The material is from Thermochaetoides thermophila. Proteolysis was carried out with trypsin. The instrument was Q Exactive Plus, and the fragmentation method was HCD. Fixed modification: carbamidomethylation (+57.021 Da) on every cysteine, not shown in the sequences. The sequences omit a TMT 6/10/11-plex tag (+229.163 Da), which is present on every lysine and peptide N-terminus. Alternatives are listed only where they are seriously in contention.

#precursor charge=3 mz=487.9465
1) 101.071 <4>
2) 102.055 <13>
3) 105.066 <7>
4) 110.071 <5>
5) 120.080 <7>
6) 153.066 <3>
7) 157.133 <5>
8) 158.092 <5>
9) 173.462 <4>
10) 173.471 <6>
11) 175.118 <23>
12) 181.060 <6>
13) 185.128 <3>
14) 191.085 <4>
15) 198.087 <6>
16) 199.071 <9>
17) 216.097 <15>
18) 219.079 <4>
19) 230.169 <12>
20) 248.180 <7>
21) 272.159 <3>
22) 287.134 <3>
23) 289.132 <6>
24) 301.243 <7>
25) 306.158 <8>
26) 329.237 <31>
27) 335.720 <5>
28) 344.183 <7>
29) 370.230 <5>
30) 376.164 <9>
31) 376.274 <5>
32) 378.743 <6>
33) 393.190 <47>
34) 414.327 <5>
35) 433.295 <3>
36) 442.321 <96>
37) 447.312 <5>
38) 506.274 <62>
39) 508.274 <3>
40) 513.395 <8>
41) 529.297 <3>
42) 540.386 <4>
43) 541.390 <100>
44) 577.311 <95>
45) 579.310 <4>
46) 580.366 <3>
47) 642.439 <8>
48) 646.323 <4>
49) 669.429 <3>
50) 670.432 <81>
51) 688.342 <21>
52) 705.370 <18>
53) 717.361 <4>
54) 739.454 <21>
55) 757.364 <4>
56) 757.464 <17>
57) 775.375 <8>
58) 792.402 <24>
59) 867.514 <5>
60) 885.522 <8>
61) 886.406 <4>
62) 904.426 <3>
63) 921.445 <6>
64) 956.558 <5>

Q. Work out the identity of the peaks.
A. [(175.118, "y1"), (306.158, "y2"), (393.190, "y3"), (506.274, "y4"), (577.311, "y5"), (705.370, "y6"), (792.402, "y7"), (921.445, "y8"), (329.237, "b1"), (442.321, "b2"), (541.390, "b3"), (670.432, "b4"), (757.464, "b5"), (885.522, "b6"), (956.558, "b7"), (158.092, "y1-NH3"), (289.132, "y2-NH3"), (376.164, "y3-NH3"), (688.342, "y6-NH3"), (344.183, "y6-H2O^2"), (775.375, "y7-NH3"), (739.454, "b5-H2O"), (867.514, "b6-H2O"), (301.243, "a1"), (414.327, "a2"), (513.395, "a3"), (642.439, "a4"), (157.133, "internal AL-CO"), (185.128, "internal AL"), (191.085, "internal SM-CO"), (198.087, "internal SQ-H2O"), (216.097, "internal SQ"), (219.079, "internal SM"), (272.159, "internal ALS"), (287.134, "internal SQA"), (101.071, "imm Q"), (102.055, "imm E"), (230.169, "cleaved tag")]

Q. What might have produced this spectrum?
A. VIVESQALSMR
Reliability: high

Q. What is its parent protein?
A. Xylulose kinase (CTHT_0022560, G0S4E8, Chaetomium thermophilum), residues 434 to 444.

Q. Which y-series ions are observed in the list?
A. y1, y2, y3, y4, y5, y6, y7 and y8.

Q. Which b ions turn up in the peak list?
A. b1, b2, b3, b4, b5, b6 and b7.